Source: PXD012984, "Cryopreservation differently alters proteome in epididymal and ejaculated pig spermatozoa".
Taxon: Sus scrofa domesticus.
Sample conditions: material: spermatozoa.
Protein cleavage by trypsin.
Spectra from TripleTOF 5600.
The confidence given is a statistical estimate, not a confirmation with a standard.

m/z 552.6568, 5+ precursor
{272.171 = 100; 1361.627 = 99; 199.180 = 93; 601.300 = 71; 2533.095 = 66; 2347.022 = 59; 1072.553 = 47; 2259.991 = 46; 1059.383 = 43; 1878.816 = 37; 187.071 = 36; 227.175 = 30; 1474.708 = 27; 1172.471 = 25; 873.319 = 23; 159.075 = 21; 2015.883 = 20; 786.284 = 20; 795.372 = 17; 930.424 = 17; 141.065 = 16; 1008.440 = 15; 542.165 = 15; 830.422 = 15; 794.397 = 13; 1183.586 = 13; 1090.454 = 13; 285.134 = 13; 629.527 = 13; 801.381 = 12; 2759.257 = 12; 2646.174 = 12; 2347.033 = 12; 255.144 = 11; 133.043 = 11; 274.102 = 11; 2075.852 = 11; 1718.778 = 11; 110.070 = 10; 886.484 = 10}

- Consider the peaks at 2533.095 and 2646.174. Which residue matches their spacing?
  Gap of 113.079 observed, consistent with residue mass 113.084 for leucine or isoleucine (L/I).

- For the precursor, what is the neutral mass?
  2758.248 Da, from (m/z − 1.00728) × 5.

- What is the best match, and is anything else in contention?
  LLGESPFHC[Carbamidomethyl]EDLC[Carbamidomethyl]EGENKRSEPR
Estimated confidence: firm, 99%

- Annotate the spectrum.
  110.070: immonium H, 133.043: immonium C(cam), 159.075: int. GE-28, 187.071: int. GE, 199.180: a2, 227.175: b2, 255.144: y2-17, 272.171: y2, 274.102: int. GES, 285.134: int. FH, 542.165: int. HC[Carbamidomethyl]ED, 601.300: y10(2+), 786.284: int. PFHC[Carbamidomethyl]ED, 795.372: y13(2+), 886.484: y7, 1008.440: y16(2+), 1072.553: y9, 1183.586: y10-18, 1361.627: y11, 1474.708: y12, 1718.778: y14, 1878.816: y15, 2015.883: y16, 2259.991: y18, 2347.022: y19, 2533.095: y21, 2646.174: y22, 2759.257: parent

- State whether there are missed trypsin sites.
  n = 2; after K18 and R19.

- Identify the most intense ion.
  The ion observed at m/z 272.171 is y2. It represents the last 2 residues (PR), charge 1+.

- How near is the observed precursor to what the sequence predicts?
  The mass error is +1.3 ppm, as the calculated m/z is 552.6561.